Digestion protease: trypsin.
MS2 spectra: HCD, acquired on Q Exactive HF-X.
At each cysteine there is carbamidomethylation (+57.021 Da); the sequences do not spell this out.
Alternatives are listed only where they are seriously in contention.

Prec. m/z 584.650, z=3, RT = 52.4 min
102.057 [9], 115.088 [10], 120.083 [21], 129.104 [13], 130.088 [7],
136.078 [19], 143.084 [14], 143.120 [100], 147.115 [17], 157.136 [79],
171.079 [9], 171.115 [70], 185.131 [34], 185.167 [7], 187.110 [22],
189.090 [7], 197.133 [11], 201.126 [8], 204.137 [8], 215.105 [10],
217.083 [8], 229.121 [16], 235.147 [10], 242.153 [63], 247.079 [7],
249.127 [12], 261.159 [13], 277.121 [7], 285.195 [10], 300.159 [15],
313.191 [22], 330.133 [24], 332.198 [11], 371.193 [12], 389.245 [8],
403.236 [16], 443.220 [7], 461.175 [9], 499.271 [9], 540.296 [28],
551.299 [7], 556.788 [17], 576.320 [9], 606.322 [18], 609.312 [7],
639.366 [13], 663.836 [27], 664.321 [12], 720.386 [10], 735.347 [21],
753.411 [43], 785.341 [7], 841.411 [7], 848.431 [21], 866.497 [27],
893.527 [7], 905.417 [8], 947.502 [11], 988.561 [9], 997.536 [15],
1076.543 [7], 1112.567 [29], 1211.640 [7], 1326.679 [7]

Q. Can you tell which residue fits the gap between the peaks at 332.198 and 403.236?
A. For a gap of 71.038, the match is alanine (A), with residue mass 71.037.

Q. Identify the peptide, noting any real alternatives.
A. GLAALDVDMINVHAAGGK 99%

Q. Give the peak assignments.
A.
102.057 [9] ?, 115.088 [10] internal-AA-CO, 120.083 [21] ?, 129.104 [13] y1-H2O+, 130.088 [7] y1-NH3+,
136.078 [19] ?, 143.084 [14] internal-AA, 143.120 [100] a2+, 147.115 [17] y1+, 157.136 [79] internal-LA-CO,
171.079 [9] ?, 171.115 [70] b2+, 185.131 [34] internal-LA, 185.167 [7] ?, 187.110 [22] y2-NH3+,
189.090 [7] ?, 197.133 [11] ?, 201.126 [8] internal-LD-CO, 204.137 [8] y2+, 215.105 [10] internal-DV,
217.083 [8] ?, 229.121 [16] internal-LD, 235.147 [10] ?, 242.153 [63] b3+, 247.079 [7] internal-DM,
249.127 [12] ?, 261.159 [13] y3+, 277.121 [7] ?, 285.195 [10] a4+, 300.159 [15] internal-ALD,
313.191 [22] b4+, 330.133 [24] internal-DVD, 332.198 [11] y4+, 371.193 [12] ?, 389.245 [8] ?,
403.236 [16] y5+, 443.220 [7] internal-LDVD, 461.175 [9] internal-DVDM, 499.271 [9] y10++, 540.296 [28] y6+,
551.299 [7] ?, 556.788 [17] y11++, 576.320 [9] ?, 606.322 [18] y12++, 609.312 [7] ?,
639.366 [13] y7+, 663.836 [27] y13++, 664.321 [12] ?, 720.386 [10] y14++, 735.347 [21] ?,
753.411 [43] y8+, 785.341 [7] ?, 841.411 [7] ?, 848.431 [21] ?, 866.497 [27] y9+,
893.527 [7] ?, 905.417 [8] ?, 947.502 [11] ?, 988.561 [9] ?, 997.536 [15] y10+,
1076.543 [7] ?, 1112.567 [29] y11+, 1211.640 [7] y12+, 1326.679 [7] ?

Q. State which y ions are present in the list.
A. y1, y2, y3, y4, y5, y6, y7, y8, y9, y10, y11, y12, y13 and y14.

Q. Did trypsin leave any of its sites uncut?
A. No missed sites.

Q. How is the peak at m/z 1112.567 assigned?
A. For m/z 1112.567, the assignment is y11+: the last 11 residues (DMINVHAAGGK), charge 1+.